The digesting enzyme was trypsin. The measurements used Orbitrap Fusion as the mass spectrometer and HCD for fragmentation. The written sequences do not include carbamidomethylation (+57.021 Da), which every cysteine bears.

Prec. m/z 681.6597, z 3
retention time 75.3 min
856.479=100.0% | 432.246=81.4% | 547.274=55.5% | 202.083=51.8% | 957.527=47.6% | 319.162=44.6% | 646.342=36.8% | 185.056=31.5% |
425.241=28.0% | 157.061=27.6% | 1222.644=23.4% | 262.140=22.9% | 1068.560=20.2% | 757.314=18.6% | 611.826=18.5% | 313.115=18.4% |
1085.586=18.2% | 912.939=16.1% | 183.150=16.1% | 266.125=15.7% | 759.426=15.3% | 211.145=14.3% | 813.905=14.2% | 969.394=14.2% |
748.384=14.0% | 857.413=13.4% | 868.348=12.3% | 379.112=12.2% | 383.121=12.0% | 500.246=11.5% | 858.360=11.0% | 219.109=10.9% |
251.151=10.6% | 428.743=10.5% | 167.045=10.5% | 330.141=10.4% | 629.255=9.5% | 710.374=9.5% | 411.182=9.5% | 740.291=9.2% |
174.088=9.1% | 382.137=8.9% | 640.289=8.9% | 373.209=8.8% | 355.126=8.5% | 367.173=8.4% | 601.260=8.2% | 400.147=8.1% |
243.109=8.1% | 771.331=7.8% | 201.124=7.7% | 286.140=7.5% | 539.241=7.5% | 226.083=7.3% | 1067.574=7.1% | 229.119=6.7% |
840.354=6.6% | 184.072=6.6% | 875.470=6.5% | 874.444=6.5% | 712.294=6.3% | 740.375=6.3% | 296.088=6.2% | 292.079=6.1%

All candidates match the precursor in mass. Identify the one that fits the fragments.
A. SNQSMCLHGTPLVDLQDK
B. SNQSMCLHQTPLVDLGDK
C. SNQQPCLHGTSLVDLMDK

SNQSMCLHQTPLVDLGDK, choice B.

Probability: 99%
Identified fragments: 174.09: a2; 183.15: internal-PL-CO; 184.07: b2-H2O; 185.06: b2-NH3; 201.12: internal-DL-CO; 202.08: b2; 211.15: internal-PL; 229.12: internal-DL; 243.11: internal-NQ; 251.15: internal-LH; 262.14: y2; 266.13: internal-HQ; 286.14: internal-DLG; 292.08: internal-MC; 313.12: b3-NH3; 319.16: y3; 330.14: b3; 367.17: internal-HQT; 379.11: internal-SMC; 400.15: b4-NH3; 411.18: internal-CLH; 425.24: internal-PLVD; 428.74: y8²⁺; 432.25: y4; 539.24: internal-CLHQ; 547.27: y5; 611.83: y11²⁺; 646.34: y6; 748.38: y13²⁺; 759.43: y7; 813.91: y14²⁺; 856.48: y8; 857.41: y15²⁺; 912.94: y16-NH3²⁺; 957.53: y9; 1067.57: y10-H2O; 1068.56: y10-NH3; 1085.59: y10; 1222.64: y11